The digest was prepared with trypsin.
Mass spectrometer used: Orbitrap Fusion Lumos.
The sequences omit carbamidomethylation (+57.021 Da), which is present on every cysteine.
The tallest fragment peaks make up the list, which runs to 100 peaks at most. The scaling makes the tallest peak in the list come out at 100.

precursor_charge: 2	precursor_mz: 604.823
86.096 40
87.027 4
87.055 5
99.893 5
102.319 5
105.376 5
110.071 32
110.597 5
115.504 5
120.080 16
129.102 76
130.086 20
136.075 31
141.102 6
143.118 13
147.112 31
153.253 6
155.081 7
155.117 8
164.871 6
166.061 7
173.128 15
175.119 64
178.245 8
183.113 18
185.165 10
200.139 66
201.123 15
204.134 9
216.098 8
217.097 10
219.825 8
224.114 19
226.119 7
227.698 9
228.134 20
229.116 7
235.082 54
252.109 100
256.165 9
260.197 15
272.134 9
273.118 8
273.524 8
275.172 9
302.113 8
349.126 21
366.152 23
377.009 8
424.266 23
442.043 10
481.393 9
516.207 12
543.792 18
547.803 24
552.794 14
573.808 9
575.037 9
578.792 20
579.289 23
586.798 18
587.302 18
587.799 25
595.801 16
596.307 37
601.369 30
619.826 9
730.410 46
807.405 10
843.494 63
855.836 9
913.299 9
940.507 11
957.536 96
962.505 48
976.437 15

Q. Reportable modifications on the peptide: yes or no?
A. None to report.

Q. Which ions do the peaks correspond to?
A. 175.119 y1, 601.369 y5, 730.410 y6, 843.494 y7, 957.536 y8, 547.803 y9^2+, 252.109 b2, 366.152 b3, 272.134 y2-H2O, 273.118 y2-NH3, 940.507 y8-NH3, 235.082 b2-NH3, 349.126 b3-NH3, 87.055 a1, 224.114 a2, 596.307 prec-NH3^2+, 200.139 int. NI-CO, 201.123 int. EV-CO, 228.134 int. NI, 229.116 int. EV, 86.096 immonium L/I, 110.071 immonium H

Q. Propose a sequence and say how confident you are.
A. NHNIEVVIDR, probability 0.99

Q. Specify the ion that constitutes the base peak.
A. The identity of the m/z 252.109 peak is b2: the first 2 residues (NH), charge 1+.

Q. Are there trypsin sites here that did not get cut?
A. The peptide contains none.

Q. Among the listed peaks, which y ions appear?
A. y1, y5, y6, y7, y8 and y9.